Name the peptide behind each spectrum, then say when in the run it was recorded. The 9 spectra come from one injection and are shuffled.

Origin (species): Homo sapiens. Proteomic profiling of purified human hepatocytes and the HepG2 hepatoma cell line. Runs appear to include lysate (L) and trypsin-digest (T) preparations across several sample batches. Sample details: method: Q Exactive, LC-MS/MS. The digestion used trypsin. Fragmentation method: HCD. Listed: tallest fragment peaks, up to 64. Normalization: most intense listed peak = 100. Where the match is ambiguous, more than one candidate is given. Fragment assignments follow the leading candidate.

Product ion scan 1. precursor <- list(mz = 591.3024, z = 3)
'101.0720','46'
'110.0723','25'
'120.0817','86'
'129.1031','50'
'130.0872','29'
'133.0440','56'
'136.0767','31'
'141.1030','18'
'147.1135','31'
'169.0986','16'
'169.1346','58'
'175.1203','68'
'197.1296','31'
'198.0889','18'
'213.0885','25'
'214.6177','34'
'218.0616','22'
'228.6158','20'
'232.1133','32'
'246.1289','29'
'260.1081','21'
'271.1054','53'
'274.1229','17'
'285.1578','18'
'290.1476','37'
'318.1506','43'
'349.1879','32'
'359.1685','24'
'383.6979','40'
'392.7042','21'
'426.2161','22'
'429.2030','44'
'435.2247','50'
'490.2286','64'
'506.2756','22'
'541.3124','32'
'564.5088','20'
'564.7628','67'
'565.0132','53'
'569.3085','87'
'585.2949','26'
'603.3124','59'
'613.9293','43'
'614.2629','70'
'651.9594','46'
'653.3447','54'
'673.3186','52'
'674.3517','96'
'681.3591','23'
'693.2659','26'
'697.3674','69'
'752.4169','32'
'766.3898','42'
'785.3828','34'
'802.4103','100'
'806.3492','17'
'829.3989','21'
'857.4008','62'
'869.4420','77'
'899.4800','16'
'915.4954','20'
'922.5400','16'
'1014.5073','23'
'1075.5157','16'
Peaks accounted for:
101.0720  imm Q
133.0440  imm C(cam)
175.1203  y(1)
228.6158  b(4) 2+
285.1578  b(5) 2+
290.1476  y(2)
349.1879  b(6) 2+
359.1685  b(3)
392.7042  y(7)-H2O 2+
429.2030  b(7) 2+
490.2286  y(4)
541.3124  a(5)
569.3085  b(5)
585.2949  b(10) 2+
603.3124  y(5)
674.3517  y(6)
697.3674  b(6)
785.3828  y(7)-NH3
802.4103  y(7)
829.3989  a(7)
857.4008  b(7)
915.4954  y(8)
Peptide: RDSPIQC(+57.02)IQAIAEN(+0.98)R (99%)
RT (min): 129.6

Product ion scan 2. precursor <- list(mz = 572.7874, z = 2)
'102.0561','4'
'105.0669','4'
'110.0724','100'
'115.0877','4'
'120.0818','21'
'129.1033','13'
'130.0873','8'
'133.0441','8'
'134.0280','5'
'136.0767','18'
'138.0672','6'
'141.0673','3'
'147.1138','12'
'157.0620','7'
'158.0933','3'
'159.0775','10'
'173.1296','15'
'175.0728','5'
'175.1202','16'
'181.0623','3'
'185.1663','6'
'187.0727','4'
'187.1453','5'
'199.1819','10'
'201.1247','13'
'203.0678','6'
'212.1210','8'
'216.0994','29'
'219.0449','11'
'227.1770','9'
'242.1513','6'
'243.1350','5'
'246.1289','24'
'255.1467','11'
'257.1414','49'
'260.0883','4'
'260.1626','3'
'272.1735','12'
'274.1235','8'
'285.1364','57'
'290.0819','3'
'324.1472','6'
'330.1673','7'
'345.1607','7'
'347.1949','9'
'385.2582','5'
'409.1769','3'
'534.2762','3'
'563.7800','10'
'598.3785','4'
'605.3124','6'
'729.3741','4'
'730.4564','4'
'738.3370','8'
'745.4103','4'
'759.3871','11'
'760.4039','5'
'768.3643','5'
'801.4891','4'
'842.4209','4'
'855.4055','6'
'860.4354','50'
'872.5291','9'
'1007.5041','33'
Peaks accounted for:
110.0724  imm H
120.0818  imm F
133.0441  imm C(cam)
158.0933  y(1)-NH3
175.1202  y(1)
255.1467  y(2)-NH3
257.1414  a(2)
272.1735  y(2)
285.1364  b(2)
385.2582  y(3)
563.7800  prec-H2O 2+
759.3871  y(6)
842.4209  y(7)-H2O
860.4354  y(7)
1007.5041  y(8)
Peptide: HFTC(+57.02)N(+0.98)VLPR (99%)
RT (min): 64.6

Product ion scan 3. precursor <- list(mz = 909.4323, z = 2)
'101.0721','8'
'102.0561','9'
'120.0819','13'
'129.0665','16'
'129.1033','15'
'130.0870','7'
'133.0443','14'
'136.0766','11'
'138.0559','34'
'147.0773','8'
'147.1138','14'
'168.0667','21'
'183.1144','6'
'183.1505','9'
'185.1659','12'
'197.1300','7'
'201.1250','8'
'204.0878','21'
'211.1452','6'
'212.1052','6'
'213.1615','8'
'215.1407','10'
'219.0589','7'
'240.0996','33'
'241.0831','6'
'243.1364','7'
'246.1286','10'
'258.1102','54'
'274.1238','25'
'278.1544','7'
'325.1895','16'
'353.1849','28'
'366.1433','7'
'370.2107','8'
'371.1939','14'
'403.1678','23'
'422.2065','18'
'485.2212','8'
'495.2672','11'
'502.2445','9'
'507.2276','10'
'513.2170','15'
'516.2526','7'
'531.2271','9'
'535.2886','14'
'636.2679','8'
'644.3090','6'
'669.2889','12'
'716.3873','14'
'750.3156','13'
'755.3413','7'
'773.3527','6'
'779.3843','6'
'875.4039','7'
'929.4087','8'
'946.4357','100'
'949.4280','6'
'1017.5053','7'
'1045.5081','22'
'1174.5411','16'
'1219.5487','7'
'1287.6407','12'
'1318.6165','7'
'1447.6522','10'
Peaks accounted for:
101.0721  imm Q
102.0561  a(1)
129.1033  y(1)-H2O
130.0870  y(1)-NH3
133.0443  imm C(cam)
147.1138  y(1)
197.1300  VP internal
215.1407  LQ(+0.98)-CO internal
240.0996  b(2)-H2O
241.0831  b(2)-NH3
243.1364  LQ(+0.98) internal
246.1286  IC(+57.02)-CO internal
258.1102  b(2)
274.1238  IC(+57.02) internal
278.1544  y(2)
353.1849  b(3)-H2O
371.1939  b(3)
403.1678  C(+57.02)LQ(+0.98) internal
507.2276  y(4)
513.2170  b(4)-H2O
516.2526  IC(+57.02)LQ(+0.98) internal
531.2271  b(4)
636.2679  y(5)
644.3090  b(5)
669.2889  PVNEND internal
750.3156  y(6)
755.3413  b(6)-H2O
773.3527  b(6)
929.4087  y(8)-NH3
946.4357  y(8)
1045.5081  y(9)
1174.5411  y(10)
1287.6407  y(11)
1447.6522  y(12)
Peptide: EQIC(+57.02)LQ(+0.98)VPVNENDMK (99%)
RT (min): 127.3

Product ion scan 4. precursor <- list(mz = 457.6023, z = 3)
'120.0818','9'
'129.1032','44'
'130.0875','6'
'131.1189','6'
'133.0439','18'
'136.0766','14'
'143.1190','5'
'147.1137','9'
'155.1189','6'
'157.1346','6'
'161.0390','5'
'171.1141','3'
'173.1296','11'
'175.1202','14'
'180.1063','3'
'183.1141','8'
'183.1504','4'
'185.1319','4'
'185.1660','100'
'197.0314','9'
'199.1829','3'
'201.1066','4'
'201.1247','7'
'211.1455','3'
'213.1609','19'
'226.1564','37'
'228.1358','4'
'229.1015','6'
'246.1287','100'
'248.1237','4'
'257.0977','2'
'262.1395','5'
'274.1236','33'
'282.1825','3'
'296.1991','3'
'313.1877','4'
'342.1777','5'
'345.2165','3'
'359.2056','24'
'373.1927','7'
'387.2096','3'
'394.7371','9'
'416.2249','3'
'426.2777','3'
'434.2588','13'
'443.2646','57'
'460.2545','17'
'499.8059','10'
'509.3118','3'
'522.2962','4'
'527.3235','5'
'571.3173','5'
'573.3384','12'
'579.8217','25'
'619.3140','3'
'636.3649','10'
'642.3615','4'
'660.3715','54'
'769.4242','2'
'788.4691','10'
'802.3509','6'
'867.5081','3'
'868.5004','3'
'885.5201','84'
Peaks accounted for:
133.0439  imm C(cam)
173.1296  SI-CO internal
175.1202  y(1)
180.1063  y(3) 2+
183.1141  SI-H2O internal
183.1504  IP-CO internal
185.1660  a(2)
201.1247  SI internal
211.1455  IP internal
213.1609  b(2)
226.1564  PK internal
246.1287  IC(+57.02)-CO internal
274.1236  IC(+57.02) internal
313.1877  PKS internal
342.1777  y(3)-NH3
359.2056  y(3)
373.1927  b(3)
387.2096  IC(+57.02)I internal
394.7371  y(7) 2+
434.2588  y(8)-H2O 2+
443.2646  y(8) 2+
460.2545  y(4)
499.8059  y(9) 2+
527.3235  PKSIT internal
573.3384  y(5)
579.8217  y(10) 2+
636.3649  y(11) 2+
642.3615  y(6)-H2O
660.3715  y(6)
788.4691  y(7)
867.5081  y(8)-H2O
868.5004  y(8)-NH3
885.5201  y(8)
Peptide: VIC(+57.02)IPKSITPSR (99%)
RT (min): 80.3

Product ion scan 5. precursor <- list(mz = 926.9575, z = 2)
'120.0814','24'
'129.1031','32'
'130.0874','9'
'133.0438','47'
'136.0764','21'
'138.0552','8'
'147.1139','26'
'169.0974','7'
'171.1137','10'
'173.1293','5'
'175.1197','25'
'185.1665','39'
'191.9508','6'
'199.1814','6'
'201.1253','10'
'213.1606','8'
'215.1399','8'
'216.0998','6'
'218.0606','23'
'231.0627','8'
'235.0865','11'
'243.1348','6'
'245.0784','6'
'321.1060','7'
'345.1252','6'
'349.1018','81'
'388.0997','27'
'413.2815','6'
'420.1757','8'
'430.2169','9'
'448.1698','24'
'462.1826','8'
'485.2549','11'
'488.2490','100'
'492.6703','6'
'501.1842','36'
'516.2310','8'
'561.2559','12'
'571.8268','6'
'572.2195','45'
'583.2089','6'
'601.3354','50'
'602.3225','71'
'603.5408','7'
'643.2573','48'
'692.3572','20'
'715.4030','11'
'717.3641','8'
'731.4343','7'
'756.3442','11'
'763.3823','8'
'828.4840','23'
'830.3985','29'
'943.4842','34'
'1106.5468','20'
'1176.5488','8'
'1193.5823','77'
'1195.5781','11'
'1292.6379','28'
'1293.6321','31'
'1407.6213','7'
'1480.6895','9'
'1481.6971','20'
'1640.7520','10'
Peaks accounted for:
133.0438  imm C(cam)
136.0764  imm Y
175.1197  y(1)
185.1665  a(2)
213.1606  b(2)
349.1018  C(+57.02)GM internal
430.2169  b(4)
448.1698  VC(+57.02)GM internal
488.2490  y(4)
561.2559  b(5)
601.3354  y(5)
830.3985  y(7)
943.4842  y(8)
1106.5468  y(9)
1176.5488  y(10)-NH3
1193.5823  y(10)
1292.6379  y(11)
1293.6321  y(11) isotope
1480.6895  y(13)
1640.7520  y(14)
Peptide: LVC(+57.02)GMVSYLNDLPSQ(+0.98)R (99%)
RT (min): 164.0

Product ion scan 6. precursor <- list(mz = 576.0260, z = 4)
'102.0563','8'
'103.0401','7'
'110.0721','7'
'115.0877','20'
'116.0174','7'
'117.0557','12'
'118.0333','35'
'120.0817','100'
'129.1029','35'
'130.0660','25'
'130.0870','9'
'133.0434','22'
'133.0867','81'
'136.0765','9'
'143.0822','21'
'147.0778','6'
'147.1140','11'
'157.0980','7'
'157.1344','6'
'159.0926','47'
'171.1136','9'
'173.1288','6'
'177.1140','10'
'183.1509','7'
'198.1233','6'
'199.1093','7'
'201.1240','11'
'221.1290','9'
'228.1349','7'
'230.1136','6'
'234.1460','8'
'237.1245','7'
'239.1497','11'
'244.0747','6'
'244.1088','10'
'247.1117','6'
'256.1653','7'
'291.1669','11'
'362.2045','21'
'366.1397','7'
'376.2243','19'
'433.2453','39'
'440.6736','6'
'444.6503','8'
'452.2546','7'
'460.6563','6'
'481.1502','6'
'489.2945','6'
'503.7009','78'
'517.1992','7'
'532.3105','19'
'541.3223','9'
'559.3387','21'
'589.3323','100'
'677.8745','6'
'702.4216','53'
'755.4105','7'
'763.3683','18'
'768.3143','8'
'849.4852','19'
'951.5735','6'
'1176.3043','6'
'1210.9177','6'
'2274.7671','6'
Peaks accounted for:
115.0877  a(2)
120.0817  imm F
129.1029  y(1)-H2O
130.0870  y(1)-NH3
133.0434  imm C(cam)
143.0822  b(2)
147.1140  y(1)
157.0980  GV internal
159.0926  imm W
171.1136  IG internal
228.1349  GVA internal
230.1136  TAG internal
234.1460  y(2)
244.1088  GW internal
256.1653  b(3)
291.1669  y(3)
362.2045  y(4)
433.2453  y(5)
532.3105  y(6)
589.3323  y(7)
702.4216  y(8)
849.4852  y(9)
Peptide: AALDC(+57.02)TTAGWGSC(+57.02)TFIGVAAGSK (99%)
RT (min): 160.8

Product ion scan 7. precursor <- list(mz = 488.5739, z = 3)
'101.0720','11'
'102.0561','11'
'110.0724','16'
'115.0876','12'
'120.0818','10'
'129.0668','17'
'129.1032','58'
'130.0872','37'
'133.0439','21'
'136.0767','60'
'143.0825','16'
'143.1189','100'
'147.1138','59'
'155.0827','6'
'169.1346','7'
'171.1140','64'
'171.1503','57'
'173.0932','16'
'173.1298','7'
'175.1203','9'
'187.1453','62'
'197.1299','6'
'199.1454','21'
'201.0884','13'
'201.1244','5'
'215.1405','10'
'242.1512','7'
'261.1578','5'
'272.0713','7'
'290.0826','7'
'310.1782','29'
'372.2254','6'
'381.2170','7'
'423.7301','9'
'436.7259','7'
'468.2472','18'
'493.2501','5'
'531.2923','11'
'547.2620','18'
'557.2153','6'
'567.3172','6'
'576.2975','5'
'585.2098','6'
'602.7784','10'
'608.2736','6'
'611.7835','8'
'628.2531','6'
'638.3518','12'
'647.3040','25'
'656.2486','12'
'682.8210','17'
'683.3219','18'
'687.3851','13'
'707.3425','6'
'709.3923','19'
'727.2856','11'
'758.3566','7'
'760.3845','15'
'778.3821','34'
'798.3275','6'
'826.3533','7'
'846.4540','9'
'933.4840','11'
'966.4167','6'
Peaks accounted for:
110.0724  imm H
115.0876  AA-CO internal
129.1032  y(1)-H2O
130.0872  y(1)-NH3
133.0439  imm C(cam)
136.0767  imm Y
143.0825  AA internal
143.1189  a(2)
147.1138  y(1)
171.1140  b(2)
173.0932  AQ(+0.98)-CO internal
201.0884  AQ(+0.98) internal
242.1512  b(3)
290.0826  Q(+0.98)C(+57.02) internal
310.1782  y(2)
381.2170  y(3)
423.7301  y(8) 2+
468.2472  y(4)
547.2620  y(10) 2+
567.3172  y(5)
602.7784  y(11)-H2O 2+
611.7835  y(11) 2+
638.3518  y(6)
647.3040  y(12) 2+
682.8210  y(13) 2+
683.3219  y(13) 2+ isotope
709.3923  y(7)
826.3533  b(8)
846.4540  y(8)
933.4840  y(9)
Peptide: VAAQ(+0.98)C(+57.02)SHAAVSAYK (99%)
RT (min): 29.1

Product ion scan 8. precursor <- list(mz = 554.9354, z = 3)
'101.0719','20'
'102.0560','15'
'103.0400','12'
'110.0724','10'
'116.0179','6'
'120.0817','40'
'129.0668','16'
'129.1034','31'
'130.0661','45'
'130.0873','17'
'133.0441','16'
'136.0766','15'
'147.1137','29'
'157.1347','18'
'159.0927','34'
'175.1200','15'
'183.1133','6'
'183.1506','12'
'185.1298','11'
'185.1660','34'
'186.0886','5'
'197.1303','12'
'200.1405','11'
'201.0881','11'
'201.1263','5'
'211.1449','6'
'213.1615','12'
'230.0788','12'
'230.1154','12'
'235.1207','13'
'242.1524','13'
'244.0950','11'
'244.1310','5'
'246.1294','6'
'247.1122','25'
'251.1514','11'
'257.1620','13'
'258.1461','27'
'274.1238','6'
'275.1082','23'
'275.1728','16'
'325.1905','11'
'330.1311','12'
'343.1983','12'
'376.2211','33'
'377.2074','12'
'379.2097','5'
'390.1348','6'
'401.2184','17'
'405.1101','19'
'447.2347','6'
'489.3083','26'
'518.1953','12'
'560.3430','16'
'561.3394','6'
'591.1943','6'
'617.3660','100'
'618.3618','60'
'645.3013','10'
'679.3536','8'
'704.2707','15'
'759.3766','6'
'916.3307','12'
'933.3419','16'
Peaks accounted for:
101.0719  imm Q
129.1034  y(1)-H2O
130.0873  y(1)-NH3
133.0441  imm C(cam)
147.1137  y(1)
159.0927  imm W
242.1524  LGA internal
246.1294  a(2)
257.1620  y(2)-H2O
258.1461  y(2)-NH3
274.1238  b(2)
275.1728  y(2)
325.1905  LTQ-H2O internal
343.1983  LTQ internal
376.2211  y(3)
405.1101  C(+57.02)DQ(+0.98) internal
489.3083  y(4)
518.1953  b(4)
560.3430  y(5)
591.1943  C(+57.02)DQ(+0.98)W internal
617.3660  y(6)
704.2707  b(5)
933.3419  b(7)
Peptide: IC(+57.02)DQ(+0.98)WDNLGALTQK (95%)
RT (min): 142.3

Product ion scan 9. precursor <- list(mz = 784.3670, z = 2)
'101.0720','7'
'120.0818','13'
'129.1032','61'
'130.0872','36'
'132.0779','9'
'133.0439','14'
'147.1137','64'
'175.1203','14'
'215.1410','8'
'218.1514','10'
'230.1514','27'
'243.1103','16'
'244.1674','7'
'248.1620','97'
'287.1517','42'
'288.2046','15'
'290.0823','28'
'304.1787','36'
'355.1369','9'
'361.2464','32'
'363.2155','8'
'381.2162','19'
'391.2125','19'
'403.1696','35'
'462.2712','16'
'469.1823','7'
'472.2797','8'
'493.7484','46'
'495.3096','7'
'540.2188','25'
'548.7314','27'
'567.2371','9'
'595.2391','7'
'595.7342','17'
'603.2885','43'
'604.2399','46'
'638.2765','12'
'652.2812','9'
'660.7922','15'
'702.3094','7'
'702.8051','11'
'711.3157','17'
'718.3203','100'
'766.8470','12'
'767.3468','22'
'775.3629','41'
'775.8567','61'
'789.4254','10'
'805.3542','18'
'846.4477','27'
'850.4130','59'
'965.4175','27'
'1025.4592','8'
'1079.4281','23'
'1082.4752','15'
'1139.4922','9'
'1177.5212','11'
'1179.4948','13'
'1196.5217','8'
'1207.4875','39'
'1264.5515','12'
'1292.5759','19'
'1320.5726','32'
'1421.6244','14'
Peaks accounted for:
101.0720  imm Q
120.0818  imm F
129.1032  y(1)-H2O
130.0872  y(1)-NH3
133.0439  imm C(cam)
147.1137  y(1)
215.1410  LT internal
230.1514  y(2)-H2O
243.1103  NQ internal
248.1620  y(2)
287.1517  b(2)-NH3
304.1787  b(2)
361.2464  y(3)
363.2155  a(3)
391.2125  b(3)
472.2797  y(4)-NH3
540.2188  b(9) 2+
595.2391  b(10)-H2O 2+
595.7342  b(10)-NH3 2+
603.2885  b(5)
604.2399  b(10) 2+
652.2812  b(11)-NH3 2+
660.7922  b(11) 2+
702.3094  b(12)-H2O 2+
702.8051  b(12)-NH3 2+
711.3157  b(12) 2+
718.3203  b(6)
775.3629  prec-H2O 2+
775.8567  prec-NH3 2+
805.3542  b(7)
850.4130  y(7)
1079.4281  b(9)
1177.5212  y(10)
1179.4948  a(10)
1207.4875  b(10)
1264.5515  y(11)
1292.5759  a(11)
1320.5726  b(11)
1421.6244  b(12)
Peptide: FRSPDDSC(+57.02)NQLTK (99%)
RT (min): 37.8